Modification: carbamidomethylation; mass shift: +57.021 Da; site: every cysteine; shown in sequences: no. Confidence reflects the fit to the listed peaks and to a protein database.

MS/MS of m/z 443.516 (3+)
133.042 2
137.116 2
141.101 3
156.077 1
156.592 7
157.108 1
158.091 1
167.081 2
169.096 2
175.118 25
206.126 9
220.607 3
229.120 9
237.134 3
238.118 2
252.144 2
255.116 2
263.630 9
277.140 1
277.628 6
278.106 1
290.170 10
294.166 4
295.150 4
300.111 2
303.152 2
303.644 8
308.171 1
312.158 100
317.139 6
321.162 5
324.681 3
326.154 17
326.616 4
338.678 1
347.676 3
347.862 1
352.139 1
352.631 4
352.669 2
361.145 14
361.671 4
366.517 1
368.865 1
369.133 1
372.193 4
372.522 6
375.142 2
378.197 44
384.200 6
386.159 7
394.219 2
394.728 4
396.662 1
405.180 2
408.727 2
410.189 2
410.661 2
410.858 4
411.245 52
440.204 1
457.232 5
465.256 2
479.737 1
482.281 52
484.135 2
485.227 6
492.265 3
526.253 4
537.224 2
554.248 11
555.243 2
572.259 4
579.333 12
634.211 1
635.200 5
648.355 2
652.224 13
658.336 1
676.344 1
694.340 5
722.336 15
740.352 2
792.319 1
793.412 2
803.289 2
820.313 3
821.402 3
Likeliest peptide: CRS(ph)VS(ph)PAVHR, 0.99
PTMs: phosphorylation on S3 and phosphorylation on S5
Elemental formula: C47H83N19O20P2S
Monoisotopic mass: 1327.5258 Da
Protein: DNA-binding protein RFX7 (RFX7, Q2KHR2)
Neutral mass: 1327.526 Da
Stretches of unproven order: C1-R2, V4-S5
Fragment ions: 133.042 [a1], 156.592 [y2++], 157.108 [y1-H2O], 158.091 [y1-NH3], 175.118 [y1], 206.126 [y3++], 290.170 [y5++], 294.166 [y2-H2O], 295.150 [y2-NH3], 300.111 [b2-NH3], 308.171 [internal AVH], 317.139 [b2], 324.681 [y6-H3PO4++], 326.616 [b5-H3PO4++], 375.142 [b6-H3PO4++], 386.159 [b3-H3PO4], 394.219 [y3-NH3], 410.661 [b7-H3PO4++], 410.858 [precursor-H3PO4+++], 411.245 [y3], 465.256 [y4-NH3], 482.281 [y4], 484.135 [b3], 485.227 [b4-H3PO4], 579.333 [y5], 648.355 [y6-H3PO4], 652.224 [b5-H3PO4], 820.313 [b7-H3PO4]

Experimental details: Biological source: Homo sapiens. The instrument used was Orbitrap Fusion.